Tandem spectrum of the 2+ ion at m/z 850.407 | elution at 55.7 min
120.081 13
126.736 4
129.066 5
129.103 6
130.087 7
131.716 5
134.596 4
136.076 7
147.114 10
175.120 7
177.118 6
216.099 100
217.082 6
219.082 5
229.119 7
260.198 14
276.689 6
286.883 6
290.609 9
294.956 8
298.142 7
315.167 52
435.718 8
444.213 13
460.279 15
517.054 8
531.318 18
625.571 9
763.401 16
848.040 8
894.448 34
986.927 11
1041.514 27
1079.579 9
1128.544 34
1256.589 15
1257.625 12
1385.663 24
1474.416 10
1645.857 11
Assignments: 216.099 -> b2 | 315.167 -> b3 | 1128.544 -> y10 | 894.448 -> y8 | 1041.514 -> y9 | 1385.663 -> y12 | 531.318 -> y5 | 763.401 -> y7 | 1256.589 -> y11 | 460.279 -> y4 | 260.198 -> y2 | 120.081 -> imm F | 444.213 -> b4 | 147.114 -> y1 | 298.142 -> b3-NH3 | 229.119 -> VE internal | 130.087 -> y1-NH3 | 129.103 -> y1-H2O
Top hit: TNVEQSFMTMAAEIK
Confidence in the match: 99%
Modified residues: none
Molecular formula: C72H118N18O25S2
Monoisotopic mass: 1698.7957 Da
Cleavages seen: 11 of 14
Observed mass: 1698.799 Da

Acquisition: Material from Homo sapiens was analysed. Frag. method: HCD.